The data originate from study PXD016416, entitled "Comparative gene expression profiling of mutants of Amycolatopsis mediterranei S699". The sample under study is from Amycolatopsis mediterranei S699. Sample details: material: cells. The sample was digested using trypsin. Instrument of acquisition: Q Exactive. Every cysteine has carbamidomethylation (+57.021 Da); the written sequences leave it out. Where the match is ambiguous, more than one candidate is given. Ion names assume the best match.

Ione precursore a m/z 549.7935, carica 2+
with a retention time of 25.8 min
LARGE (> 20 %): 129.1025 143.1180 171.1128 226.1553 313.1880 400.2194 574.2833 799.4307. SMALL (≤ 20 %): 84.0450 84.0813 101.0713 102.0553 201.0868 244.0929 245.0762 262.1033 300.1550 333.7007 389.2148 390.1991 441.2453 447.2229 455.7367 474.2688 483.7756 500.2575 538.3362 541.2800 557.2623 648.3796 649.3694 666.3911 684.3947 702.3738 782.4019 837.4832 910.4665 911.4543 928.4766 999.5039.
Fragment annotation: b2 at 171.1128, y5 at 574.2833, y7 at 799.4307, a2 at 143.1180, int PK at 226.1553, y7 2+ at 400.2194, int KPS at 313.1880, y8-H2O 2+ at 455.7367, y2-NH3 at 245.0762, y2-H2O at 244.0929, b3 at 300.1550, imm E-H2O at 84.0450, int AE at 201.0868, y9 2+ at 500.2575, b8 at 837.4832, y2 at 262.1033, imm Q at 101.0713, imm E at 102.0553, int PKPSK at 538.3362, y8-H2O at 910.4665, int PKPSKQ at 666.3911, y5-NH3 at 557.2623, y8 at 928.4766, y9 at 999.5039, p-NH3 2+ at 541.2800, y3 at 390.1991, y7-NH3 at 782.4019, y6 at 702.3738, y8-NH3 at 911.4543, int PSKQ at 441.2453, b9-H2O 2+ at 474.2688, imm K-NH3 at 84.0813
Likeliest peptide: VAEPKPSKQD (confidence 0.99)
Mods: none
Elemental formula: C47H79N13O17
Mass error: +0.7 ppm
Matched intensity: 89%
Backbone bonds with an ion: 7 of 9
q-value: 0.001
Protein: Small ribosomal subunit protein bS16 (rpsP, A0A9R0NTQ6)
Species: Amycolatopsis mediterranei
Neutral mass: 1097.572 Da
Order not shown by the fragments: P6-S7, Q9-D10